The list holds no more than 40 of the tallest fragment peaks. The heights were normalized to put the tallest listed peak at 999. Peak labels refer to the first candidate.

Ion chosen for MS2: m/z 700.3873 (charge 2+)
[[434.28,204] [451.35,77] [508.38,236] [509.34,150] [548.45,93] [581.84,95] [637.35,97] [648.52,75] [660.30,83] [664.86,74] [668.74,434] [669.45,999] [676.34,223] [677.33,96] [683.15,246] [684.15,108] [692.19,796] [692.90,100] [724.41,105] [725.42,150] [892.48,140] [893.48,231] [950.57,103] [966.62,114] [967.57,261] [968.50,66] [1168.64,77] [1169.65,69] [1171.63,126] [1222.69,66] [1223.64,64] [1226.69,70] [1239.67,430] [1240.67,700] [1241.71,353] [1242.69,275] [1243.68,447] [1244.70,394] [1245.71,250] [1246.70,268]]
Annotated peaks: 434.28 [b1] | 451.35 [y1] | 508.38 [y2] | 548.45 [b2] | 637.35 [y3] | 648.52 [a3] | 676.34 [b3] | 677.33 [b3+i] | 724.41 [y4] | 892.48 [b5] | 966.62 [y6]
Sequence: [TMTpro]-ENQSEGK[TMTpro]
Confidence: confident
Mods: a TMTpro tag on the N-terminus and a TMTpro tag on K7
Chemical formula: C46[13C]14H100N12[15N]4O21
Theoretical neutral mass: 1398.7600 Da
Precursor error: +0.0 ppm
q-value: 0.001
Neutral mass: 1398.760 Da

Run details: The specimen is from Rattus norvegicus. The sample: material: neurointermediate lobe of pituitary; strain: Sprague Dawley; fraction: 12. Peptides were generated by digestion with trypsin. MS2 spectra: CID, acquired on Orbitrap Fusion Lumos. MS2 resolution: low (0.5 m/z tolerance).